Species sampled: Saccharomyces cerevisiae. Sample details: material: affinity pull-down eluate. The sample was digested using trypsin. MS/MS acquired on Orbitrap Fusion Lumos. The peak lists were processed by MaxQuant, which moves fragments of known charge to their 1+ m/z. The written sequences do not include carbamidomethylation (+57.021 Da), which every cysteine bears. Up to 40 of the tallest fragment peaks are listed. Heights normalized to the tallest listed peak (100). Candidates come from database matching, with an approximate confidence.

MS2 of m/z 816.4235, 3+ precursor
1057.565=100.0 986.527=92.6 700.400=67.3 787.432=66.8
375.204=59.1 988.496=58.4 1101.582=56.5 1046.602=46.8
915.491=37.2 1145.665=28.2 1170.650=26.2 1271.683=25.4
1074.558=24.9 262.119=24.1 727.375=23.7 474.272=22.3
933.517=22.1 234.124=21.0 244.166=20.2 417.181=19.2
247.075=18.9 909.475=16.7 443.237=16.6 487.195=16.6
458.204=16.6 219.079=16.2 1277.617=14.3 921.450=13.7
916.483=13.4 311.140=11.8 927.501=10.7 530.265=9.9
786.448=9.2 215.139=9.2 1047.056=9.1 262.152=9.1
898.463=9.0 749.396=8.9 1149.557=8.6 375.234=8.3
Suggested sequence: NFLVFQGDVEQIAAQSPVELSR
Confidence: almost certain
Mods: none | Molecular formula: C109H171N29O35 | Mass error: -0.2 ppm | Backbone bonds with an ion: 14 of 21 | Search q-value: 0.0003 | Protein: Structural maintenance of chromosomes protein 1 (SMC1, P32908) | Position in protein: 146-167 | Neutral mass: 2446.249 Da | Order not fixed by the main ion series: N1-F2, F5-Q6, G7-D8, V9-E10, P17-E19, S21-R22
Fragment assignments:
234.124 a2
262.119 b2
262.152 y2
375.204 b3
375.234 y3
474.272 b4
700.400 y6
749.396 b6
787.432 y7
898.463 y8-NH3
915.491 y8
921.450 b8
986.527 y9
1057.565 y10
1149.557 b10
1170.650 y11
1277.617 b11